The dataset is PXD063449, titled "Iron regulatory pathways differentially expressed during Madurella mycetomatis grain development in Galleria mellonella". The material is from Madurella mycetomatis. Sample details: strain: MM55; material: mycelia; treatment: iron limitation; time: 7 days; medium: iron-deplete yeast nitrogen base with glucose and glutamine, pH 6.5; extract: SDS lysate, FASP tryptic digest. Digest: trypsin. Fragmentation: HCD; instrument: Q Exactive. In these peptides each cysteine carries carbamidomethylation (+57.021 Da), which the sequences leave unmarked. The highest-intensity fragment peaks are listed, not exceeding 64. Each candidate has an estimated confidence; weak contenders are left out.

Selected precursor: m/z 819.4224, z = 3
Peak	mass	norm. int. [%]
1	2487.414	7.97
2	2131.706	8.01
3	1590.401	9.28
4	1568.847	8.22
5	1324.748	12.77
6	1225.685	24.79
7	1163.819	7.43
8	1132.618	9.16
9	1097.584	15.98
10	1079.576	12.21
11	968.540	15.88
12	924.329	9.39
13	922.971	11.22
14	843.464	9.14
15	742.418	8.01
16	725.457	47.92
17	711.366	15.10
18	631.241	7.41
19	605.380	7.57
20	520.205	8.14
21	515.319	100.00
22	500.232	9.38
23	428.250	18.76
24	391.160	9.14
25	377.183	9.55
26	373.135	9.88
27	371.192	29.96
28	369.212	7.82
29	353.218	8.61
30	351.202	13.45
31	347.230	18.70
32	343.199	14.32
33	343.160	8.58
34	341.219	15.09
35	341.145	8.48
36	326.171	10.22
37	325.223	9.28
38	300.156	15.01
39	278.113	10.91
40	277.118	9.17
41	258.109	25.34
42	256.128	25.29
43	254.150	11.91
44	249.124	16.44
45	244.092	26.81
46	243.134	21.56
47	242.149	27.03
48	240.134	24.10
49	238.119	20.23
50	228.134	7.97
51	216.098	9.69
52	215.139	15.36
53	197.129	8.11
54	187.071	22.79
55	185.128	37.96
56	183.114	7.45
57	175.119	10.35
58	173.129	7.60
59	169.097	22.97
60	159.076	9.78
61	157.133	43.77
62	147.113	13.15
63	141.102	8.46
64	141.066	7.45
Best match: LAGEIEFENEVKENEPLPASIK
Certainty: 0.99
Calculated monoisotopic mass: 2455.2482 Da; Bonds covered: 11 of 21; Protein match: Mitochondrial acidic protein mam33 (MMYC01_208222, A0A175VTP0); Order not shown by the fragments: L1-A2, I5-E10, N14-E15, P16-L17, P18-A19, S20-I21
Ion assignments: 147.113 y1; 157.133 a2; 185.128 b2; 238.119 int(PAS-H2O); 242.149 b3; 256.128 int(PAS); 258.109 int(AGE); 300.156 int(GEI); 341.145 int(NEP); 343.160 int(NEV); 343.199 a4; 347.230 y3; 369.212 int(LPAS); 371.192 b4; 373.135 int(ENE); 391.160 int(FEN); 515.319 y5; 520.205 int(EFEN); 725.457 y7; 968.540 y9; 1079.576 y10-H2O; 1097.584 y10; 1225.685 y11; 1324.748 y12